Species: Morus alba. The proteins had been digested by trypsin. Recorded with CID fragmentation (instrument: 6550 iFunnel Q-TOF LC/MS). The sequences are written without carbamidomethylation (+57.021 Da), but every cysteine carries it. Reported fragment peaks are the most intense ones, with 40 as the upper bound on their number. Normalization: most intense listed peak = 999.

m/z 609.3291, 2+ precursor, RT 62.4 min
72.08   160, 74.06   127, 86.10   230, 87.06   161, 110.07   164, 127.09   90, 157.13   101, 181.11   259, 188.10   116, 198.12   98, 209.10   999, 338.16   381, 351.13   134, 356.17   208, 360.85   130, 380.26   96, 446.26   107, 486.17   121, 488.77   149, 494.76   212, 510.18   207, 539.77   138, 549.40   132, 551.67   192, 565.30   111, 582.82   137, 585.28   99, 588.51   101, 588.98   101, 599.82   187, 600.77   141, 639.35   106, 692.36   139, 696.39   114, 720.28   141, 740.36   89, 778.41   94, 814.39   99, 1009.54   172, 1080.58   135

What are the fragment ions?
692.36 [y6], 1009.54 [y9 +FIG], 1080.58 [y10 +A], 209.10 [b2 +HA], 356.17 [b3 +F], 639.35 [b6 +IGL], 696.39 [b7 +G], 338.16 [b3-H2O], 181.11 [a2], 86.10 [immonium L/I], 110.07 [immonium H]

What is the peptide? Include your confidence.
#1 HAFIGLGFAER: very strong

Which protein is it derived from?
NECAP PHear domain-containing protein (L484_005644, W9RFB8, Morus notabilis), residues 106 to 116.

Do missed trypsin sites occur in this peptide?
None.